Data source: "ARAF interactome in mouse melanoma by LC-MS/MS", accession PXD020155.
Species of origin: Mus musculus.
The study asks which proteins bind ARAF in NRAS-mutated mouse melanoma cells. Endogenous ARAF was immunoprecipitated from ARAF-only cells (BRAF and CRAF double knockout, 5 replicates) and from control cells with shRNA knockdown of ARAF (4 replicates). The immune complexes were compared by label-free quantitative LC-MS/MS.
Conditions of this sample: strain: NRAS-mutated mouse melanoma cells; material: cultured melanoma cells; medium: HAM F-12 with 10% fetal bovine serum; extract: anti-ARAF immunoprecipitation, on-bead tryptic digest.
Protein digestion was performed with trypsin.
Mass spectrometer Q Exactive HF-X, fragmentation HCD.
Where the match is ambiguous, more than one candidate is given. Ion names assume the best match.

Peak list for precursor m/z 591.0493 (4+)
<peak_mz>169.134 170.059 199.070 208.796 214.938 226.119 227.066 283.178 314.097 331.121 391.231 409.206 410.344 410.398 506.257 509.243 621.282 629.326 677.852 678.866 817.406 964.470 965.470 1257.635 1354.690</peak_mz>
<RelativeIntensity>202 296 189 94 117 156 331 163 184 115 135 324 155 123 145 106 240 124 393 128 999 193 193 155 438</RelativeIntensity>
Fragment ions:
506.257  y5
621.282  y6 +D
817.406  y8 +PV
409.206  y8 2+
964.470  y9 +F
1257.635  y12 +PPV
629.326  y12 2+
1354.690  y13 +P
677.852  y13 2+
227.066  b2-H2O
314.097  b3-H2O
391.231  internal-PPPV
965.470  y9 iso1
Peptide call: EDSWTLFKPPPVFPVDNSSAK - good, 90%
Calculated mass: 2360.1689 Da
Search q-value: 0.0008